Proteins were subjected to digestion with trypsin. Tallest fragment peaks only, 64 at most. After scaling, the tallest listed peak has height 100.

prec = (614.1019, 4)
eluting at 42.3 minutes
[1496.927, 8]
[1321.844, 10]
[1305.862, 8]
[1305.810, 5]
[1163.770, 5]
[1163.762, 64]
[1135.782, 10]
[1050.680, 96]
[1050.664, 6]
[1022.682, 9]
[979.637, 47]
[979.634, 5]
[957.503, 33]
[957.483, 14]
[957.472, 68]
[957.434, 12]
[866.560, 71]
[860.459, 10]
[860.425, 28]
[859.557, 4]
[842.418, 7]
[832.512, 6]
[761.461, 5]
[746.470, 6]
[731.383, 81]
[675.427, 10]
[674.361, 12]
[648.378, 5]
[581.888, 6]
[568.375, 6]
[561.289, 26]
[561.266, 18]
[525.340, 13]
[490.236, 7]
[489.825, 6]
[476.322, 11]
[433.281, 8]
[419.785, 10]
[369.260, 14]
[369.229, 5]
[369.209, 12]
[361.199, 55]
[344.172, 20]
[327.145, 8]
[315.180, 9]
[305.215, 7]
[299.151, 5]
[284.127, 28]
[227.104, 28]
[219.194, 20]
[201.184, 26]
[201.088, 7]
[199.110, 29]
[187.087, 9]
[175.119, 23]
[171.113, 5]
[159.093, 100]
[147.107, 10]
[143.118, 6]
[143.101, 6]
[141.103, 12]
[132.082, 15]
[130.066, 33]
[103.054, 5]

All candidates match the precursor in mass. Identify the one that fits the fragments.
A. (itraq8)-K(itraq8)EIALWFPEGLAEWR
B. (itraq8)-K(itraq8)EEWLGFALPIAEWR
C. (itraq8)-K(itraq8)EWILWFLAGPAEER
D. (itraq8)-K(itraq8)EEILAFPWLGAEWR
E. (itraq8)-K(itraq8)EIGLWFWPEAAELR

A. b and y ions matched to peaks: 15 for A, 7 for B, 3 for C, 7 for D and 4 for E.

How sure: firm
Identified fragments: int GL-CO 143.118, imm(W) 159.093, int GL 171.113, y1 175.119, int PE-CO 199.110, int AE 201.088, int PE 227.104, int PEG 284.127, tag ion 305.215, y2-NH3 344.172, y2 361.199, b1(2+) 369.260, y3 490.236, y4 561.289, y5 674.361, b6(2+) 675.427, y6 731.383, y7-H2O 842.418, y7 860.425, b2 866.560, y8 957.483, b3 979.637, a4 1022.682, b4 1050.680, b5 1163.762, b7 1496.927